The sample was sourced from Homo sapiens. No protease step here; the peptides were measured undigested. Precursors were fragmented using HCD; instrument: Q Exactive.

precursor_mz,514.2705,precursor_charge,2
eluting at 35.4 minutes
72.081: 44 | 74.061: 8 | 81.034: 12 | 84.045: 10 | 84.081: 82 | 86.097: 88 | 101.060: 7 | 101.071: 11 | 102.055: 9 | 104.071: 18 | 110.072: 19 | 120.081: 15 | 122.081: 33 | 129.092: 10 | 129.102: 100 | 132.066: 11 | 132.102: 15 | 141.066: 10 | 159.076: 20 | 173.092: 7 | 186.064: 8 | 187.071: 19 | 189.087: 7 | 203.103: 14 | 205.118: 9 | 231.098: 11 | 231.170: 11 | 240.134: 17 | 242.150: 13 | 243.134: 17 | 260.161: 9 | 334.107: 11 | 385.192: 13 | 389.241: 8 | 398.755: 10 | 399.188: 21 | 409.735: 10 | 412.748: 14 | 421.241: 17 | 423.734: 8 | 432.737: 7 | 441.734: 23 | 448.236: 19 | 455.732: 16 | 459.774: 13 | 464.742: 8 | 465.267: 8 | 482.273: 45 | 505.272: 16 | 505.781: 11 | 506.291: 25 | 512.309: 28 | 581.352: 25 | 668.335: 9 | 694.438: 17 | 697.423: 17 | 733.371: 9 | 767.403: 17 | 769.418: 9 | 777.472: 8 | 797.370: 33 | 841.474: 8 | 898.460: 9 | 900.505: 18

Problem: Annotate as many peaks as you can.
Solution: 86.097 immonium L/I; 482.273 precursor-CH4SO++; 72.081 immonium V; 797.370 b7; 581.352 y5; 399.188 b7++; 159.076 a2; 187.071 b2; 110.072 immonium H; 694.438 y6; 421.241 y7++; 505.272 precursor-H2O++; 455.732 b8++; 231.170 y2; 334.107 b3; 84.045 immonium E-H2O; 102.055 immonium E; 733.371 b7-CH4SO; 389.241 y7-CH4SO++; 777.472 y7-CH4SO; 841.474 y7

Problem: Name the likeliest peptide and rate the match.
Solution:
#1 GEM[Oxidation]LGRHIV 99%